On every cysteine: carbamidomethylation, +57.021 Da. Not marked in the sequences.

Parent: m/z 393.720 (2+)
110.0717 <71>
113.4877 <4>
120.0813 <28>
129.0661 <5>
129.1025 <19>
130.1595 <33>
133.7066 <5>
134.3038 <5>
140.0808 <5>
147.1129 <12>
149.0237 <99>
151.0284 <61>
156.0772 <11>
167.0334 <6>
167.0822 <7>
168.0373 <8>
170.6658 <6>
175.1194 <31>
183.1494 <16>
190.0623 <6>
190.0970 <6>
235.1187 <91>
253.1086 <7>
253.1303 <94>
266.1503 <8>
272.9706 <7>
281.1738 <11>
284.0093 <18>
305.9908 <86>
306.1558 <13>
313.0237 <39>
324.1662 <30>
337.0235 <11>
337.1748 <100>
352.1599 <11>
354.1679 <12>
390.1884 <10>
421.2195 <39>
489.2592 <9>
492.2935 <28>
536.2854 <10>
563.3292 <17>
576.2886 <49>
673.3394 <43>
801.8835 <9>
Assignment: LPSVHPH
Assignment confidence: probable
Other possibilities: n/a
PTMs: none
Monoisotopic mass: 785.4184 Da
Intensity explained: 48%
Bond coverage: 6 of 6
From protein: UDP-N-acetylglucosamine--peptide N-acetylglucosaminyltransferase 110 kDa subunit (OGT, O15294)
Protein positions: 502-508
Taxon: Homo sapiens
Neutral mass: 785.425 Da
Order not shown by the fragments: none
Labelled peaks: 110.0717 -> H immonium; 156.0772 -> y1; 183.1494 -> a2; 235.1187 -> y2-H2O; 253.1303 -> y2; 306.1558 -> internal SVH-H2O; 324.1662 -> internal SVH; 337.1748 -> y6^2+; 390.1884 -> y3; 421.2195 -> internal PSVH; 489.2592 -> y4; 576.2886 -> y5; 673.3394 -> y6

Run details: The sample originates from Homo sapiens. Note that fragmentation was by HCD.